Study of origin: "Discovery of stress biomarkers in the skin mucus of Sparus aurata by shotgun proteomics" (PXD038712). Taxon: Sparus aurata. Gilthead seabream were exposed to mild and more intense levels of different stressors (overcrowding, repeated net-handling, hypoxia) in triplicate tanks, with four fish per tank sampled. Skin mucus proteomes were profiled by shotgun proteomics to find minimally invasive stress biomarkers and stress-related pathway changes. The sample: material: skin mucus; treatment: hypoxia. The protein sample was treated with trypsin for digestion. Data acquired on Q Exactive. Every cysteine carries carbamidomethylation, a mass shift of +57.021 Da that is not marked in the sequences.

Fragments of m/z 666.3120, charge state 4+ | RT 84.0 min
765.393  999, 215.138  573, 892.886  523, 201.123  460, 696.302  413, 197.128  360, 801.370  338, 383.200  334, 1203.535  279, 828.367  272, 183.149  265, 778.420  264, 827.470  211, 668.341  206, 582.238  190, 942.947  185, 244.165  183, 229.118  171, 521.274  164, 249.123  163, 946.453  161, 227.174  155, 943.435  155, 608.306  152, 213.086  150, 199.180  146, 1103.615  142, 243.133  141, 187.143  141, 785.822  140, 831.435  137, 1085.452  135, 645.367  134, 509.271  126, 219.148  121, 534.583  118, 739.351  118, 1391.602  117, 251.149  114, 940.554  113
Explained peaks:
521.274: y4
668.341: y5 +F
765.393: y6 +P
383.200: y6²⁺
215.138: b2 +LT
1203.535: b10
828.367: b14²⁺
892.886: b15²⁺ +E
197.128: b2-H2O
187.143: a2
213.086: int. DP
243.133: int. EI
582.238: int. PPEEE
Leading candidate: LTESYNSHRDPPEEEIPFCTLK
Confidence: 90%
Modified residues: only the fixed ones
Precursor error: -7.2 ppm
Share of listed intensity explained: 47%
Bond coverage: 7 of 21
Order not fixed by the main ion series: L1-T2, E3-D10, P11-E14, C19-K22